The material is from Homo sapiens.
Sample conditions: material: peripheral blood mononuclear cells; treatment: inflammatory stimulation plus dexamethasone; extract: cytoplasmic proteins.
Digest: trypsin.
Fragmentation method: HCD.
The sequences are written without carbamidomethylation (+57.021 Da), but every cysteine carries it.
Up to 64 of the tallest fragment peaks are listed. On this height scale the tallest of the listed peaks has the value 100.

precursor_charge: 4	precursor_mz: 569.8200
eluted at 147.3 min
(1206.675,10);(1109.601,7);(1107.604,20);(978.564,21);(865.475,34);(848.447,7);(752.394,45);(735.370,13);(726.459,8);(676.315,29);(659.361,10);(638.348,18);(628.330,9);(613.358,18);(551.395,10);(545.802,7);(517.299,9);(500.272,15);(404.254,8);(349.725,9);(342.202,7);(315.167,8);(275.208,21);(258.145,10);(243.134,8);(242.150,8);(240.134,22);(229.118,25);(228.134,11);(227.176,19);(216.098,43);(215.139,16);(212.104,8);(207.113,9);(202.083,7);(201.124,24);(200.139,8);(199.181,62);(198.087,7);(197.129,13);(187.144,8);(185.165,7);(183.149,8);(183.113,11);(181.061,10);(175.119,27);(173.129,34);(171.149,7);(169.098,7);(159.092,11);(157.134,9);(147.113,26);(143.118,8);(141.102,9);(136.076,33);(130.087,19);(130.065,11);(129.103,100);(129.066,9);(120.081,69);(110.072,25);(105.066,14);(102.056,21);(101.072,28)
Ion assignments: 147.113 is y1, 275.208 is y2, 404.254 is y3, 638.348 is y5, 752.394 is y6, 865.475 is y7, 978.564 is y8, 1107.604 is y9, 1206.675 is y10, 227.176 is b2, 613.358 is b5, 129.103 is y1-H2O, 130.087 is y1-NH3, 735.370 is y6-NH3, 848.447 is y7-NH3, 659.361 is y11-NH3^2+, 199.181 is a2, 315.167 is internal SQV, 342.202 is internal VEL, 500.272 is internal IKEE, 101.072 is immonium Q, 102.056 is immonium E, 120.081 is immonium F
Match: LIKEELQSQVELLNSFEKK via the M+1 peak
Estimated confidence: 90%
Elemental formula: C102H171N25O33; Theoretical neutral mass: 2274.2471 Da; Intensity explained: 52%; Bonds covered: 11 of 18; From protein: Tripeptidyl-peptidase 2 (TPP2, P29144); Protein positions: 169-187; Taxon: Homo sapiens